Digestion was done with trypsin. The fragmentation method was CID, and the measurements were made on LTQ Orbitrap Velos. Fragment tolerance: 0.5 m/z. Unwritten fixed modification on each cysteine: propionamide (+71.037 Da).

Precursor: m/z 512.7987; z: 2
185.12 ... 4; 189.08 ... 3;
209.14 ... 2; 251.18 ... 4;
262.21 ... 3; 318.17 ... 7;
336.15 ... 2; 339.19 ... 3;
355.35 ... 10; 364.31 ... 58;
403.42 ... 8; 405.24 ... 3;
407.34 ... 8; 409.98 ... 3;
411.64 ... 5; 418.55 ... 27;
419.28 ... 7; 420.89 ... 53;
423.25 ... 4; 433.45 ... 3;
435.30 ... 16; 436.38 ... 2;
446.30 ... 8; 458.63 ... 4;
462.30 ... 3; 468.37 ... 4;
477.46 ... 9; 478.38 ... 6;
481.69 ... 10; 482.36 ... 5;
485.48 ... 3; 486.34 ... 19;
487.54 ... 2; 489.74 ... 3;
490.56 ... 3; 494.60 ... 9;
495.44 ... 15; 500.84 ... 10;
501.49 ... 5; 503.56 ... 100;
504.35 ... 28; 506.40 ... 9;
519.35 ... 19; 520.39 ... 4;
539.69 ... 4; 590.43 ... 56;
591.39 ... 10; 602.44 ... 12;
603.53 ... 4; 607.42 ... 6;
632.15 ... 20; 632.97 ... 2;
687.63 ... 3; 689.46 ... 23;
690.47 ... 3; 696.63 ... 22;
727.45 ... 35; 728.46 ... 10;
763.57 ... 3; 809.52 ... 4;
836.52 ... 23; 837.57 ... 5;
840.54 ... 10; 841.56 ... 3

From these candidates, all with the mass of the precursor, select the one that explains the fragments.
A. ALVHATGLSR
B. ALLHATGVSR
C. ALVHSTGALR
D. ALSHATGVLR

B: ALLHATGVSR. Tally of matched b and y ions: 6 for A, 14 for B, 4 for C and 4 for D.

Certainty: almost certain
Labelled peaks: 503.56 [precursor-H2O^2]; 364.31 [y7^2]; 590.43 [y6]; 420.89 [y8^2]; 727.45 [y7]; 519.35 [y5]; 435.30 [b4]; 591.39 [y6 isotope]; 728.46 [y7 isotope]; 840.54 [y8]; 355.35 [y7-H2O^2]; 477.46 [y9^2]; 506.40 [b5]; 407.34 [a4]; 607.42 [b6]; 185.12 [b2]; 520.39 [y5 isotope]; 763.57 [b8]; 262.21 [y2]; 841.56 [y8 isotope]; 436.38 [b4 isotope]